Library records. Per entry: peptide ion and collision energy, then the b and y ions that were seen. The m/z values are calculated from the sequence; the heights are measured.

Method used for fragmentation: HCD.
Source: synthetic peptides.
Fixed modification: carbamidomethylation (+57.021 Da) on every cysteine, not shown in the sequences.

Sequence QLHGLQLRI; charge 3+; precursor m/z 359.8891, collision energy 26
132.102 : 5 [y1] / 201.147 : 3 [y3++] / 218.619 : 5 [b4++] / 265.176 : 3 [y4++] / 275.161 : 8 [b5++] / 288.203 : 54 [y2]
379.209 : 3 [b3] / 401.287 : 100 [y3] / 418.759 : 43 [y7++] / 436.230 : 22 [b4] / 473.783 : 3 [b8++] / 475.301 : 8 [y8++]
529.346 : 86 [y4] / 549.314 : 30 [b5] / 642.430 : 12 [y5] / 699.451 : 55 [y6] / 836.510 : 3 [y7]

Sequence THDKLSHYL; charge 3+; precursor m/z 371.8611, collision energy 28
132.102 : 47 [y1] / 239.114 : 100 [b2] / 295.165 : 34 [y2] / 298.164 : 5 [b5++] / 316.674 : 3 [y5++] / 341.680 : 3 [b6++]
354.141 : 32 [b3] / 380.721 : 4 [y6++] / 410.209 : 85 [b7++] / 432.224 : 20 [y3] / 438.235 : 11 [y7++] / 482.236 : 12 [b4]
491.741 : 23 [b8++] / 506.764 : 31 [y8++] / 519.256 : 46 [y4] / 595.320 : 3 [b5] / 632.340 : 12 [y5] / 682.352 : 4 [b6]
760.435 : 3 [y6] / 819.411 : 5 [b7] / 875.462 : 4 [y7]

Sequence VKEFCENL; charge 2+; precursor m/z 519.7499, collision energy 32
132.102 : 100 [y1] / 228.171 : 69 [b2] / 246.145 : 37 [y2] / 332.660 : 9 [b5++] / 357.213 : 55 [b3] / 375.187 : 6 [y3]
397.181 : 13 [b6++] / 504.282 : 37 [b4] / 535.218 : 15 [y4] / 664.312 : 51 [b5] / 793.355 : 50 [b6] / 907.398 : 67 [b7]
939.424 : 35 [y7]

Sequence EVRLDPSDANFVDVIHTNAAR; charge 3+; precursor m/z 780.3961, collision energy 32
175.119 : 26 [y1] / 229.118 : 2 [b2] / 246.156 : 4 [y2] / 317.193 : 2 [y3] / 335.175 : 30 [y6++] / 385.219 : 5 [b3]
391.717 : 10 [y7++] / 431.236 : 12 [y4] / 441.251 : 10 [y8++] / 456.725 : 12 [b8++] / 492.243 : 16 [b9++] / 498.303 : 4 [b4]
498.765 : 12 [y9++] / 532.284 : 51 [y5] / 548.299 : 9 [y10++] / 549.265 : 18 [b10++] / 613.330 : 70 [b5] / 621.833 : 5 [y11++]
622.799 : 30 [b11++] / 669.343 : 100 [y6] / 672.333 : 4 [b12++] / 678.855 : 2 [y12++] / 714.373 : 4 [y13++] / 729.847 : 9 [b13++]
771.887 : 6 [y14++] / 779.381 : 6 [b14++] / 782.427 : 54 [y7] / 797.415 : 9 [b7] / 863.929 : 8 [y16++] / 881.495 : 27 [y8]
904.452 : 6 [b16++] / 912.442 : 41 [b8] / 921.442 : 2 [y17++] / 983.479 : 27 [b9] / 996.522 : 79 [y9] / 1095.591 : 32 [y10]
1097.522 : 56 [b10] / 1105.569 : 5 [y20++] / 1242.659 : 8 [y11] / 1244.591 : 18 [b11] / 1343.659 : 2 [b12] / 1356.702 : 4 [y12]
1458.686 : 16 [b13] / 1557.754 : 6 [b14] / 1670.838 : 6 [b15]

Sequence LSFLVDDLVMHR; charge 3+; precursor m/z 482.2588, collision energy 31
175.119 : 21 [y1] / 201.123 : 33 [b2] / 222.113 : 2 [y3++] / 271.647 : 4 [y4++] / 312.178 : 22 [y2] / 328.189 : 11 [y5++]
348.192 : 33 [b3] / 385.703 : 8 [y6++] / 443.218 : 91 [y3] / 461.276 : 2 [b4] / 492.750 : 50 [y8++] / 542.287 : 57 [y4]
549.292 : 43 [y9++] / 622.826 : 28 [y10++] / 655.371 : 26 [y5] / 666.342 : 25 [y11++] / 770.398 : 33 [y6] / 790.398 : 5 [b7]
885.425 : 100 [y7] / 984.493 : 68 [y8] / 1097.577 : 14 [y9]

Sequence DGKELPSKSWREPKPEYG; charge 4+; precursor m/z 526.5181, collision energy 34
173.056 : 13 [b2] / 239.103 : 100 [y2] / 301.151 : 25 [b3] / 320.669 : 4 [b6++] / 368.145 : 2 [y3] / 428.895 : 4 [b11+++]
430.193 : 69 [b4] / 459.570 : 4 [y11+++] / 465.198 : 52 [y4] / 471.748 : 4 [b9++] / 471.909 : 10 [b12+++] / 488.248 : 4 [y8++]
504.260 : 10 [b13+++] / 520.932 : 71 [y13+++] / 543.277 : 96 [b5] / 546.958 : 19 [b14+++] / 558.626 : 15 [y14+++] / 579.309 : 8 [b15+++]
581.288 : 12 [y9++] / 593.293 : 4 [y5] / 601.641 : 15 [y15+++] / 622.323 : 33 [b16+++] / 624.804 : 73 [y10++] / 640.330 : 4 [b6]
644.339 : 15 [y16+++] / 663.346 : 17 [y17+++] / 676.678 : 4 [b17+++] / 688.852 : 25 [y11++] / 690.346 : 15 [y6] / 707.360 : 8 [b12++]
727.362 : 8 [b7] / 732.367 : 48 [y12++] / 755.886 : 4 [b13++] / 780.894 : 50 [y13++] / 819.934 : 10 [b14++] / 855.457 : 4 [b8]
901.957 : 6 [y15++]

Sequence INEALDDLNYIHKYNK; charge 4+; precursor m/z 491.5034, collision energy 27
147.113 : 7 [y1] / 228.134 : 26 [b2] / 261.156 : 7 [y2] / 276.661 : 1 [y4++] / 345.190 : 6 [y5++] / 357.177 : 30 [b3]
398.221 : 6 [y9+++] / 401.732 : 6 [y6++] / 424.219 : 8 [y3] / 428.214 : 71 [b4] / 436.563 : 6 [y10+++] / 474.905 : 7 [y11+++]
483.264 : 24 [y7++] / 512.600 : 5 [y12+++] / 540.285 : 100 [y8++] / 541.298 : 30 [b5] / 552.314 : 10 [y4] / 596.827 : 54 [y9++]
606.300 : 3 [b15+++] / 654.341 : 65 [y10++] / 656.325 : 6 [b6] / 689.373 : 21 [y5] / 711.854 : 87 [y11++] / 768.396 : 17 [y12++]
771.352 : 19 [b7] / 802.457 : 12 [y6] / 803.915 : 18 [y13++] / 868.436 : 2 [y14++] / 884.436 : 2 [b8] / 965.520 : 5 [y7]
1079.563 : 2 [y8]

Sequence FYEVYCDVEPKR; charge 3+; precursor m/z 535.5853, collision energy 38
175.119 : 42 [y1] / 200.637 : 4 [y3++] / 303.214 : 4 [y2] / 311.139 : 26 [b2] / 314.692 : 2 [y5++] / 372.206 : 2 [y6++]
400.267 : 100 [y3] / 440.182 : 11 [b3] / 452.221 : 26 [y7++] / 529.309 : 39 [y4] / 533.753 : 19 [y8++] / 539.250 : 2 [b4]
583.287 : 4 [y9++] / 628.378 : 50 [y5] / 647.808 : 2 [y10++] / 743.405 : 57 [y6] / 903.435 : 55 [y7] / 1066.499 : 39 [y8]
1165.567 : 6 [y9]

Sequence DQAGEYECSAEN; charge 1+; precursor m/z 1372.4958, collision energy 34
133.061 : 9 [y1] / 244.093 : 100 [b2] / 315.130 : 59 [b3] / 372.151 : 31 [b4] / 501.194 : 80 [b5] / 580.203 : 17 [y5]
664.257 : 41 [b6] / 709.246 : 6 [y6] / 793.300 : 33 [b7] / 872.309 : 6 [y7] / 953.331 : 5 [b8] / 1040.363 : 7 [b9]

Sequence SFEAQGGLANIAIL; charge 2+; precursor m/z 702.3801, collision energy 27
132.102 : 17 [y1] / 235.108 : 44 [b2] / 245.186 : 96 [y2] / 316.223 : 11 [y3] / 364.150 : 36 [b3] / 429.307 : 5 [y4]
435.187 : 21 [b4] / 563.246 : 28 [b5] / 620.267 : 5 [b6] / 677.289 : 7 [b7] / 784.493 : 6 [y8] / 790.373 : 21 [b8]
841.514 : 5 [y9] / 861.410 : 23 [b9] / 975.453 : 91 [b10] / 1088.537 : 41 [b11] / 1159.574 : 100 [b12] / 1272.658 : 4 [b13]

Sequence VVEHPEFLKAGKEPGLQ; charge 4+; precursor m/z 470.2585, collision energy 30
147.076 : 100 [y1] / 199.144 : 26 [b2] / 233.126 : 1 [b4++] / 260.160 : 9 [y2] / 328.187 : 1 [b3] / 400.219 : 2 [y8++]
414.235 : 39 [y4] / 419.708 : 1 [b7++] / 464.267 : 8 [y9++] / 465.246 : 12 [b4] / 471.929 : 12 [y13+++] / 517.616 : 37 [y14+++]
520.809 : 1 [y10++] / 540.298 : 9 [b9++] / 543.277 : 2 [y5] / 560.630 : 25 [y15+++] / 575.816 : 2 [b10++] / 577.986 : 6 [b16+++]
593.653 : 77 [y16+++] / 604.327 : 1 [b11++] / 658.864 : 4 [y12++] / 668.375 : 6 [b12++] / 671.372 : 3 [y6] / 691.341 : 3 [b6]
707.390 : 88 [y13++] / 728.394 : 18 [y7] / 732.896 : 4 [b13++] / 775.920 : 16 [y14++] / 799.431 : 28 [y8] / 809.933 : 3 [b15++]
838.409 : 6 [b7] / 840.441 : 3 [y15++] / 927.526 : 7 [y9] / 951.493 : 4 [b8] / 1040.610 : 1 [y10] / 1187.678 : 1 [y11]

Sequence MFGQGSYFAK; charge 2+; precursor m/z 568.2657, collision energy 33
147.113 : 14 [y1] / 218.150 : 15 [y2] / 279.116 : 23 [b2] / 336.138 : 9 [b3] / 365.218 : 28 [y3] / 400.701 : 1 [y7++]
502.745 : 2 [y9++] / 528.282 : 13 [y4] / 615.314 : 8 [y5] / 672.335 : 46 [y6] / 800.394 : 9 [y7] / 857.415 : 100 [y8]
1004.484 : 29 [y9]

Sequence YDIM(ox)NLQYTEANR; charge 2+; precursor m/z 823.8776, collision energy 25
175.119 : 9 [y1] / 279.098 : 16 [b2] / 289.162 : 9 [y2] / 360.199 : 19 [y3] / 392.182 : 18 [b3] / 489.242 : 21 [y4]
539.217 : 21 [b4] / 590.289 : 42 [y5] / 653.260 : 10 [b5] / 684.832 : 22 [y11++] / 753.353 : 58 [y6] / 766.344 : 17 [b6]
881.411 : 100 [y7] / 894.403 : 11 [b7] / 994.495 : 30 [y8] / 1057.466 : 9 [b8] / 1108.538 : 71 [y9] / 1255.574 : 32 [y10]
1368.658 : 7 [y11]

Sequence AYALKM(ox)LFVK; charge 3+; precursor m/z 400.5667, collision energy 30
147.113 : 100 [y1] / 197.128 : 36 [y3++] / 235.108 : 62 [b2] / 246.181 : 38 [y2] / 306.145 : 6 [b3] / 391.236 : 58 [y6++]
393.250 : 21 [y3] / 447.778 : 52 [y7++] / 483.296 : 91 [y8++] / 506.334 : 21 [y4] / 564.828 : 21 [y9++] / 653.369 : 54 [y5]
781.464 : 62 [y6] / 894.548 : 14 [y7]